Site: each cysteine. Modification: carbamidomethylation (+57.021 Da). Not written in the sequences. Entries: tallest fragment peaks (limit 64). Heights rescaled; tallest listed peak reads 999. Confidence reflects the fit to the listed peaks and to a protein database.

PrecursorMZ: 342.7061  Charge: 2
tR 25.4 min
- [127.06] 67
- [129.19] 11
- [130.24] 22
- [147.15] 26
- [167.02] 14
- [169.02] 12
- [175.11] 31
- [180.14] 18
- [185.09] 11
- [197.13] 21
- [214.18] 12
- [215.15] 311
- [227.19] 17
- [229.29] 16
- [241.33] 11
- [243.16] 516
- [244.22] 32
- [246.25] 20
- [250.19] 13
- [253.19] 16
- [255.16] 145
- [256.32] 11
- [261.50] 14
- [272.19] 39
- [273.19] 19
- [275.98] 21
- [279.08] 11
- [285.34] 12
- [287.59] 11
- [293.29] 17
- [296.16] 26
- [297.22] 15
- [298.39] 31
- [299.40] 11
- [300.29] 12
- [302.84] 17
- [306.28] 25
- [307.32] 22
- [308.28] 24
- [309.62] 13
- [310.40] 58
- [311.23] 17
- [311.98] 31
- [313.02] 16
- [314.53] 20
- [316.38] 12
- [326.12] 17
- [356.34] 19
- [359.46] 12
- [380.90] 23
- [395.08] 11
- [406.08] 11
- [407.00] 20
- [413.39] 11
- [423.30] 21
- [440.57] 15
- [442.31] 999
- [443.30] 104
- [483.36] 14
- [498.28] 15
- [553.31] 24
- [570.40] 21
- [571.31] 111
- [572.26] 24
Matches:
  KNLGPGV (60%)
Marked peaks: 175.11 = y(2), 215.15 = a(2), 243.16 = b(2), 255.16 = y(3)-NH3, 272.19 = y(3), 442.31 = y(5), 443.30 = y(5) isotope

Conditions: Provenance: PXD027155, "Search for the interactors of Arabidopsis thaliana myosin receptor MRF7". Derived from Arabidopsis thaliana. Sample details: strain: Col-0; material: whole seedlings; genotype: overexpression of GFP-ΔMRF7 (lacking DUF593); treatment: GFP-Trap pull-down; time: 2 weeks; medium: half-strength MS agar; extract: GFP-Trap co-immunoprecipitate, in-gel trypsin digest. Cleavage enzyme: trypsin. The measurements used LTQ Orbitrap Velos as the mass spectrometer and CID for fragmentation. Fragments were measured at unit resolution, so match them within 0.5 m/z.